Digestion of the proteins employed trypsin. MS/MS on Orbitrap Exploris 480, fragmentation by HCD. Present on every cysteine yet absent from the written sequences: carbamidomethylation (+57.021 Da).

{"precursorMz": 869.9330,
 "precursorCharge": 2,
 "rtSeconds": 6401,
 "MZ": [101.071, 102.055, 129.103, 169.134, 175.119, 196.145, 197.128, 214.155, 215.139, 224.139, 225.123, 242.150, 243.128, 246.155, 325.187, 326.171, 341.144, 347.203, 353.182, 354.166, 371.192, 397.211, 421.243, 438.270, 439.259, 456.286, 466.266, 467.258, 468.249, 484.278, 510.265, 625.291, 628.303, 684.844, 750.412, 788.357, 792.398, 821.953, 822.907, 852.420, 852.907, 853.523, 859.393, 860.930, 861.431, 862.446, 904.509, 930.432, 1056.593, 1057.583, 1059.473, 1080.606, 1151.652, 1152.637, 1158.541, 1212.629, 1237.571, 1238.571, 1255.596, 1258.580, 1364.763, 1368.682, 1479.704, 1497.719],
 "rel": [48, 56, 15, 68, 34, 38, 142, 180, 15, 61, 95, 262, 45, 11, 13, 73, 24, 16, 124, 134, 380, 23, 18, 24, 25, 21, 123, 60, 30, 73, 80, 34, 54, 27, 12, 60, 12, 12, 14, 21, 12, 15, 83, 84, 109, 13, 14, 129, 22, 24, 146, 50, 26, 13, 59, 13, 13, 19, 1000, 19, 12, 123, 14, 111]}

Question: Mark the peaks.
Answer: 1255.596 y11, 371.192 b3, 242.150 b2, 214.155 a2, 1059.473 y9, 197.128 PV internal, 354.166 b3-NH3, 930.432 y8, 353.182 b3-H2O, 1368.682 y12, 466.266 b4-H2O, 1497.719 y13, 861.431 precursor-H2O²⁺ M+1, 225.123 b2-NH3, 860.930 precursor-H2O²⁺, 859.393 y7, 510.265 y4, 326.171 PVE internal, 484.278 b4, 169.134 PV-CO internal, 224.139 b2-H2O, 788.357 y6, 1158.541 y10, 102.055 immonium E, 628.303 y11²⁺, 101.071 a1, 175.119 y1, 625.291 y5, 468.249 PVEAA internal, 684.844 y12²⁺, 1238.571 y11-NH3, 347.203 y3, 1479.704 y13-H2O, 246.155 y2

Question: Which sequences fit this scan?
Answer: QLELPVEAAYDYTAR
P(correct): 0.99

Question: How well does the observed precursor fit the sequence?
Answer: Theoretical m/z = 869.9360, thus error = -3.4 ppm.